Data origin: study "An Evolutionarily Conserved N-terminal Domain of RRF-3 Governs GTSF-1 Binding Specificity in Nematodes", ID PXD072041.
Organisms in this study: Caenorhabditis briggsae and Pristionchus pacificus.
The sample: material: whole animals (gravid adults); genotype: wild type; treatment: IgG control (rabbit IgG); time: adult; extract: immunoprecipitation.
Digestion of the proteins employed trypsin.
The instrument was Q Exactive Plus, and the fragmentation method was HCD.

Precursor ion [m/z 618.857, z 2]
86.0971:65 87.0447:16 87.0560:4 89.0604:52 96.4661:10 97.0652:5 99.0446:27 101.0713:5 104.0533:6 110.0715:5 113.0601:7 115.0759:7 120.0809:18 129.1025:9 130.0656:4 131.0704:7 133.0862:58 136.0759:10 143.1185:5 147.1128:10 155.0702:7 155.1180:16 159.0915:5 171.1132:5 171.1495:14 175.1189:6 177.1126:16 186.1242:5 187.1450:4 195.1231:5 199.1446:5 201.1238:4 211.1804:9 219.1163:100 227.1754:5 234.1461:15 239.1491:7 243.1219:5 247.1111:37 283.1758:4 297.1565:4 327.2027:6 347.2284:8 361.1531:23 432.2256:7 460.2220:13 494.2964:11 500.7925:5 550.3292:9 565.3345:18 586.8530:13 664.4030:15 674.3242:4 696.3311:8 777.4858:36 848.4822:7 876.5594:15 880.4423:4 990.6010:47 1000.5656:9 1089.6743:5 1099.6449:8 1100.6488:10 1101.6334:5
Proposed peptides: {"M[Oxidation]VNVLVAFLSK": "99%"}
Mods: oxidation on M1 | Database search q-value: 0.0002 | Neutral mass: 1235.699 Da
Fragment assignments: 86.0971 (Imm-L/I), 87.0560 (Imm-N), 104.0533 (Imm-M), 120.0809 (Imm-F), 129.1025 (y1-H2O), 143.1185 (int. VA-CO), 147.1128 (y1), 171.1132 (int. VA), 201.1238 (int. LS), 219.1163 (a2), 234.1461 (y2), 247.1111 (b2), 297.1565 (b3-CH4SO), 327.2027 (int. NVL), 347.2284 (y3), 361.1531 (b3), 432.2256 (a4), 460.2220 (b4), 494.2964 (y4), 565.3345 (y5), 586.8530 (precursor-CH4SO 2+), 664.4030 (y6), 777.4858 (y7), 876.5594 (y8), 990.6010 (y9), 1089.6743 (y10)